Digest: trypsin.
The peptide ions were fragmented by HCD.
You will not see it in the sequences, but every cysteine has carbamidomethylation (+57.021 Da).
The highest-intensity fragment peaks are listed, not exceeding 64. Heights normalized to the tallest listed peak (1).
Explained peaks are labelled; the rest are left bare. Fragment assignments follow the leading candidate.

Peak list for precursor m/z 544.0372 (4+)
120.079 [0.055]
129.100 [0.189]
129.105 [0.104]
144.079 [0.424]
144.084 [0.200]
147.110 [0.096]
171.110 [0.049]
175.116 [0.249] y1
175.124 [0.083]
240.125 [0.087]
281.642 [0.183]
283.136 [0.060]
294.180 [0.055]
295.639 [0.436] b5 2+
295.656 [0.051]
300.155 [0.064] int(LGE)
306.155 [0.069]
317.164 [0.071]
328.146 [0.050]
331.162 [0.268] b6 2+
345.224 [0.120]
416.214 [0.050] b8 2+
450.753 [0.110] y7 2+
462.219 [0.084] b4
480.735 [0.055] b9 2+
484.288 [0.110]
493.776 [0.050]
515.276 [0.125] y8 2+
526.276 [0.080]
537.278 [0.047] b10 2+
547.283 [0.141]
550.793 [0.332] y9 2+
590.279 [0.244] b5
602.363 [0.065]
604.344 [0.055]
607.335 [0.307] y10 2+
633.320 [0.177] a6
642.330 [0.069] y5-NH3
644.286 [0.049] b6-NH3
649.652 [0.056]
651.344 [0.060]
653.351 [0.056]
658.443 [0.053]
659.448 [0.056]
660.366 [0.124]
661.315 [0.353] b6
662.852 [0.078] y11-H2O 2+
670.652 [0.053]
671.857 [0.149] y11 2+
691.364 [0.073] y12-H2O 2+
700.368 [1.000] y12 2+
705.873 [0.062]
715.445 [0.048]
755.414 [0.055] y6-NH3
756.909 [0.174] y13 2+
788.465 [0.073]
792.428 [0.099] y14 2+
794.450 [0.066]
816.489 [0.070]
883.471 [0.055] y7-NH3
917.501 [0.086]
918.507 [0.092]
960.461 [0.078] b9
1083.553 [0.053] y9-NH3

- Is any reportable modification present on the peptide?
  Reportable modification: yes; cyclisation to pyroglutamate on the N-terminus.

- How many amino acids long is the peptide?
  19 residues long.

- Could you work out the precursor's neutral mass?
  That works out to 2172.120 Da: (m/z − 1.00728) × 4.

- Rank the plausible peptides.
  (pyro)-QRHGQALGELAEQLEQARR (prob. 99%)

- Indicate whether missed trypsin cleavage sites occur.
  2: after R2 and R18.